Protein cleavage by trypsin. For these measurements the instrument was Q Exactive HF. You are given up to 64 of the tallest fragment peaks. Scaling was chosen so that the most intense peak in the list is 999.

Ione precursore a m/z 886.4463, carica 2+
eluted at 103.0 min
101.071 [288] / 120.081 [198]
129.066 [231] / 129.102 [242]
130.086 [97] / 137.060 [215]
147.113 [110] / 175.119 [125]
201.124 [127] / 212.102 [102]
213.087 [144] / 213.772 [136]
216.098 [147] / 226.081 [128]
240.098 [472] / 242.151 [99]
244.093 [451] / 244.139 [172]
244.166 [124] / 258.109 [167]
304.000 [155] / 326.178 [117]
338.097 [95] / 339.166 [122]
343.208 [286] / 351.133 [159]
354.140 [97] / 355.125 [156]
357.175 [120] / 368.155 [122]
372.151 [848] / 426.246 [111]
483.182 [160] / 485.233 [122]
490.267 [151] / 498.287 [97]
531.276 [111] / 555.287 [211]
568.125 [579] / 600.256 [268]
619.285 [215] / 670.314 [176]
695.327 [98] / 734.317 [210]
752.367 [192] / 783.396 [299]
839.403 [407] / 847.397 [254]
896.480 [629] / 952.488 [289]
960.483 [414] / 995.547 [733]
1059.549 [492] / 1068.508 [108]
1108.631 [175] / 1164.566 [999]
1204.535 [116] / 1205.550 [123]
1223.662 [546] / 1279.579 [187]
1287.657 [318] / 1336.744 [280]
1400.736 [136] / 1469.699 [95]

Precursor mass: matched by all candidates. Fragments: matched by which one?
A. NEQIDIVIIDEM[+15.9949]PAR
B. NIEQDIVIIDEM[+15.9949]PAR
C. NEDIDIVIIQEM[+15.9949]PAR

Choice A (NEQIDIVIIDEM[+15.9949]PAR).

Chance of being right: 0.99
Peak labels: [(101.07, "imm(Q)"), (175.12, "y1"), (216.10, "a2"), (226.08, "b2-H2O"), (244.09, "b2"), (326.18, "y3-NH3"), (343.21, "y3"), (354.14, "b3-H2O"), (355.13, "b3-NH3"), (357.18, "int(QID)"), (372.15, "b3"), (426.25, "y4-CH4SO"), (485.23, "b4"), (555.29, "y5-CH4SO"), (600.26, "b5"), (619.29, "y5"), (670.31, "y6-CH4SO"), (695.33, "b6-H2O"), (734.32, "y6"), (783.40, "y7-CH4SO"), (847.40, "y7"), (896.48, "y8-CH4SO"), (960.48, "y8"), (995.55, "y9-CH4SO"), (1059.55, "y9"), (1108.63, "y10-CH4SO"), (1223.66, "y11-CH4SO"), (1287.66, "y11"), (1336.74, "y12-CH4SO"), (1400.74, "y12")]